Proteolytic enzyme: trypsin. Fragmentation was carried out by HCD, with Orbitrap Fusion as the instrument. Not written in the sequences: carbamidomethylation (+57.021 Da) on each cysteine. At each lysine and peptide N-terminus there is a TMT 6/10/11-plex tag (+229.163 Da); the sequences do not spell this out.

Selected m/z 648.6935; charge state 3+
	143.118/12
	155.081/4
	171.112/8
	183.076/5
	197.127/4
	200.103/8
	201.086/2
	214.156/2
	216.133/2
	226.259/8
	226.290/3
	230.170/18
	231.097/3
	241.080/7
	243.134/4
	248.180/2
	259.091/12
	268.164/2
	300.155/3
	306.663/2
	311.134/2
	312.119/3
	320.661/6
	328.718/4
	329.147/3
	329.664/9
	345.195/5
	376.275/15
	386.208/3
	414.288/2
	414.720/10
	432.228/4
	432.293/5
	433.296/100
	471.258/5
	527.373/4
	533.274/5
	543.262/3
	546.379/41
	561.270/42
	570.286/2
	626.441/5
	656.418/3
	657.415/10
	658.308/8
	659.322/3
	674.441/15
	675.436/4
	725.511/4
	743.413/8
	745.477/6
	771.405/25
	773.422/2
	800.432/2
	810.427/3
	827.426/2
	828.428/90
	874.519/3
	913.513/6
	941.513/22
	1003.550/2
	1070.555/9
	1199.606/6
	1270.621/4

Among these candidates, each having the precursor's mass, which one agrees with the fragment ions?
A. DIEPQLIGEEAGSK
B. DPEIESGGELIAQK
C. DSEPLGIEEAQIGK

Choice C (DSEPLGIEEAQIGK).

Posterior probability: 0.99
Peaks accounted for:
143.118 → int LG-CO
171.112 → int LG
183.076 → int EA-H2O
200.103 → int AQ
201.086 → int EA
230.170 → tag ion
231.097 → int EE-CO
241.080 → int EE-H2O
243.134 → int IE
259.091 → int EE
268.164 → int PLG
300.155 → int GIE
311.134 → int EAQ-H2O
329.147 → int EAQ
345.195 → b1
376.275 → y1
432.228 → b2
433.296 → y2
533.274 → a3
543.262 → b3-H2O
546.379 → y3
561.270 → b3
657.415 → y4-NH3
674.441 → y4
743.413 → a5
745.477 → y5
771.405 → b5
800.432 → a6
828.428 → b6
874.519 → y6
913.513 → a7
941.513 → b7
1003.550 → y7
1070.555 → b8
1199.606 → b9
1270.621 → b10